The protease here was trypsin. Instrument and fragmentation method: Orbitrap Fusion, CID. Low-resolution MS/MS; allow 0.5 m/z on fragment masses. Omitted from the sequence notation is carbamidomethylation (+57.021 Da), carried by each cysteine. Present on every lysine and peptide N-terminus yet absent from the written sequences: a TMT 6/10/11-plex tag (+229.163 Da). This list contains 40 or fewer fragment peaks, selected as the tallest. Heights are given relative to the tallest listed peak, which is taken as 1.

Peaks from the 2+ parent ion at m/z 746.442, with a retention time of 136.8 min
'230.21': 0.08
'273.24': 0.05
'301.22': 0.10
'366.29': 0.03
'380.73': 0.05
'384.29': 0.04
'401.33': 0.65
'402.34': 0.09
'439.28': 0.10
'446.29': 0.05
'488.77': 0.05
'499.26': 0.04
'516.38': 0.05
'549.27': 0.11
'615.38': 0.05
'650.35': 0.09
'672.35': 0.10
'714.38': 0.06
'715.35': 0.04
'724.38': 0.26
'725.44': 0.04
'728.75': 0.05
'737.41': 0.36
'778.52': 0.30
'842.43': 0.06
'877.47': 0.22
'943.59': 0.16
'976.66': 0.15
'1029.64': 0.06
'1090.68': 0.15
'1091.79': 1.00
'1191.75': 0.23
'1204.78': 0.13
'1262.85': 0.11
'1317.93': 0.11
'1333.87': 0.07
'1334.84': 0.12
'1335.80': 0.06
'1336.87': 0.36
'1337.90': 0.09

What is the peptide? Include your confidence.
ATFTQVVDLLR (0.99)

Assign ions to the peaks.
y_3 (401.33), y_4 (516.38), y_5 (615.38), y_6 (714.38), y_7 (842.43), y_8 (943.59), y_9 (1090.68), y_10 (1191.75), b_1 (301.22), b_2 (402.34), b_3 (549.27), b_4 (650.35), b_5 (778.52), b_6 (877.47), b_7 (976.66), b_8 (1091.79), b_9 (1204.78), b_10 (1317.93), y_4-17 (499.26), a_1 (273.24), parent-18^2 (737.41)

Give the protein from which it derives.
Actin-binding protein F (PAPYR_115, A0ABQ8UXR4), residues 1912 to 1922.